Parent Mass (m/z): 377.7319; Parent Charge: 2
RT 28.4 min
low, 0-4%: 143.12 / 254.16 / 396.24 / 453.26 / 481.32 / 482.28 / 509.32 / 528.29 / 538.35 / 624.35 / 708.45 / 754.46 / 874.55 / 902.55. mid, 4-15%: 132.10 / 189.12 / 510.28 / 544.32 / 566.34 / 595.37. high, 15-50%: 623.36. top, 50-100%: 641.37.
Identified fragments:
mz,ion
132.10,y1
189.12,y2
544.32,y5
641.37,y6
566.34,b5
623.36,b6
538.35,a5
595.37,a6
754.46,precursor
254.16,int. PR
453.26,int. PRQA
510.28,int. PRQAG
Peptide candidates:
- LPRQAGL	0.60
- LPRAGAGL	0.20
More than one peptide fits the precursor and some of the fragments.

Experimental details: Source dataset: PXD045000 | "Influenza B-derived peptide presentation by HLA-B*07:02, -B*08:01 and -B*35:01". The analysed material came from Homo sapiens. The study identifies influenza B virus peptides presented by HLA-B*07:02, -B*08:01 and -B*35:01, using C1R B-lymphoblastoid cells transfected with each allele, infected with influenza B or left uninfected, and profiling HLA class I immunopeptidomes. This deposit holds the uninfected C1R.B*07:02 and C1R.B*35:01 samples, each split into 9 peptide fraction pools. Protease digestion: not performed. Recorded on Q Exactive.